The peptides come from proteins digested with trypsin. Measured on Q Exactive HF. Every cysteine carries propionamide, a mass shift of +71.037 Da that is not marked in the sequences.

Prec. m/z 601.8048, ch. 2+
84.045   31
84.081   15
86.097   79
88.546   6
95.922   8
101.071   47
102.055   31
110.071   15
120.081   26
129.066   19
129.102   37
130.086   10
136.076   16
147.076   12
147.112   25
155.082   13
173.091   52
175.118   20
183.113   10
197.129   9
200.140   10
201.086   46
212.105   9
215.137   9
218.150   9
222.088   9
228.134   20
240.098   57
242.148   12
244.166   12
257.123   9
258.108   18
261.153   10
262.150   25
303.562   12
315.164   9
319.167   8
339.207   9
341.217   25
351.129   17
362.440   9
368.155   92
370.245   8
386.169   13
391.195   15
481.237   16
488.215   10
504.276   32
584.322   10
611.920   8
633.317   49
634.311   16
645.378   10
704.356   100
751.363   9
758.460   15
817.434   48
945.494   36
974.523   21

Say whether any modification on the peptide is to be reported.
None.

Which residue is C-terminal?
R, arginine.

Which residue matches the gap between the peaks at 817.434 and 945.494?
The difference is 128.060, which corresponds to glutamine (Q), residue mass 128.059.

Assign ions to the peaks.
175.118 [y1 +R] | 262.150 [y2 +S] | 391.195 [y3 +E] | 504.276 [y4 +I] | 633.317 [y5 +E] | 704.356 [y6 +A] | 817.434 [y7 +L] | 945.494 [y8 +Q] | 258.108 [b2 +EQ] | 386.169 [b3 +Q] | 240.098 [b2-H2O] | 368.155 [b3-H2O] | 481.237 [b4-H2O] | 102.055 [a1] | 173.091 [internal AE-CO] | 201.086 [internal AE] | 242.148 [internal QL] | 257.123 [internal QQ] | 84.045 [immonium E-H2O] | 86.097 [immonium L/I] | 101.071 [immonium Q]

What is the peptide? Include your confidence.
- EQQLAEIESR (high)

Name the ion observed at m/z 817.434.
m/z 817.434 is assigned as y7, that is, the last 7 residues (LAEIESR), charge 1+.